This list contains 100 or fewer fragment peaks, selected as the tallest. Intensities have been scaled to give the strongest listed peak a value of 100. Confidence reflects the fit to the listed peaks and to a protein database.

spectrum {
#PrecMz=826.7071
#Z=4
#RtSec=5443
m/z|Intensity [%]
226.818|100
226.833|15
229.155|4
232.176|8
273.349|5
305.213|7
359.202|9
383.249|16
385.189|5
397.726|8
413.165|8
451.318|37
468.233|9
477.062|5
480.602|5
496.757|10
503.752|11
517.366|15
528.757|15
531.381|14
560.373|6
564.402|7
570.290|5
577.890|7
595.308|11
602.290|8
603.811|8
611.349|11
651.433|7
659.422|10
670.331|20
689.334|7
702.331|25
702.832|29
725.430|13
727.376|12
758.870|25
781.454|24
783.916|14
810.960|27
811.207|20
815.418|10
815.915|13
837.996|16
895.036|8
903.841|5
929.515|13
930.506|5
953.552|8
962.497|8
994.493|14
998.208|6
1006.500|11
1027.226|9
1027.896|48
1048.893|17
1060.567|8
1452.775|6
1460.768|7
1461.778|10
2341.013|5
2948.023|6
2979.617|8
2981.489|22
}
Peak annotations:
y1+: 451.318
y2+: 564.402
y3+: 651.433
y5++: 577.890
y6++: 659.422
y8++: 781.454
y9++: 837.996
b4++: 397.726
b6++: 528.757
b7++: 602.290
b9++: 702.331
b10++: 758.870
b11++: 815.418
cleaved tag: 305.213
b9++ iso1: 702.832
b11++ iso1: 815.915
Proposed sequence: [+304.2071]-RGFEM[+15.9949]DFAELLLEDYK[+304.2071]ASLK[+304.2071] 0.99
Precursor mass error: -1.5 ppm | Backbone bonds with an ion: 12 of 19

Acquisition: The peptides come from proteins digested with trypsin. The instrument in this experiment was Orbitrap Fusion Lumos.